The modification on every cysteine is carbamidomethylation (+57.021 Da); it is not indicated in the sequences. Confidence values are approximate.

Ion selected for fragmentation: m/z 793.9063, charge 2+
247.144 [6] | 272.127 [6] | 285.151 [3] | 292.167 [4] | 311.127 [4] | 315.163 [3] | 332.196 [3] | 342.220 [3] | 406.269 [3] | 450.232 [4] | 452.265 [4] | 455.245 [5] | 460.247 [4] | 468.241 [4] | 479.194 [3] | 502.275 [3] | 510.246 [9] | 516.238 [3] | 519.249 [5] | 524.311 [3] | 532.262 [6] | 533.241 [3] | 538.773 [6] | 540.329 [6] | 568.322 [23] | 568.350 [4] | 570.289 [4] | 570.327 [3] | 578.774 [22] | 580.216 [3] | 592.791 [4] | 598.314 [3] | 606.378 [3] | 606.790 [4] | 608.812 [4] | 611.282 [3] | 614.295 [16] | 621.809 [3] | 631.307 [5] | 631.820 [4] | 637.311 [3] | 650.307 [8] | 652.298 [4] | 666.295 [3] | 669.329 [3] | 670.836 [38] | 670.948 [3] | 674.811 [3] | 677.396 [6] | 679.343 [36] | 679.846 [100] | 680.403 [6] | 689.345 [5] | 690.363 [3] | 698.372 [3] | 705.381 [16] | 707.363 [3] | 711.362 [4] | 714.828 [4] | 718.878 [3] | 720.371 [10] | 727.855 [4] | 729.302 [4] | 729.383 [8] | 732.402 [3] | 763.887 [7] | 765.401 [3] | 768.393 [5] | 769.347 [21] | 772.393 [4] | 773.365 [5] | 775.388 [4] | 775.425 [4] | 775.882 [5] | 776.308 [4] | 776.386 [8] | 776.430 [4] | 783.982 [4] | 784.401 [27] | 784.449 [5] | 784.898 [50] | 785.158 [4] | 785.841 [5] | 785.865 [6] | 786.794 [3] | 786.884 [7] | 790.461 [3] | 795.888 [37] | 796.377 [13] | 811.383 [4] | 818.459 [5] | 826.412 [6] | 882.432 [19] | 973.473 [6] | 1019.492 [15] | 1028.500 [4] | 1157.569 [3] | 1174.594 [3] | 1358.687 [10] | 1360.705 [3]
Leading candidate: FVLAHHIYSQSER
Match confidence: 0.99
Modified residues: none; Calculated monoisotopic mass: 1585.8001 Da; Precursor mass error: -1.3 ppm; Intensity explained: 33%; Precursor neutral mass: 1585.798 Da; Order taken from the database: Y8-S9, Q10-R13
Fragment annotation: [(247.144, "b(2)"), (342.220, "b(3)-H2O"), (510.246, "y(8)++"), (519.249, "y(4)"), (540.329, "a(5)"), (568.322, "b(5)"), (578.774, "y(9)++"), (614.295, "y(10)++"), (670.836, "y(11)++"), (705.381, "b(6)"), (711.362, "y(12)-H2O++"), (720.371, "y(12)++"), (769.347, "y(6)"), (784.898, "precursor-H2O++"), (818.459, "b(7)"), (882.432, "y(7)"), (1019.492, "y(8)")]

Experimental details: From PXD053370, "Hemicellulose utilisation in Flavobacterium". The sample was prepared from Flavobacterium sp. F52. Sample conditions: strain: DSM2064 (UW101); material: whole cells; medium: minimal A medium with xyloglucan. The proteins underwent trypsin digestion. Data were collected on Orbitrap Fusion.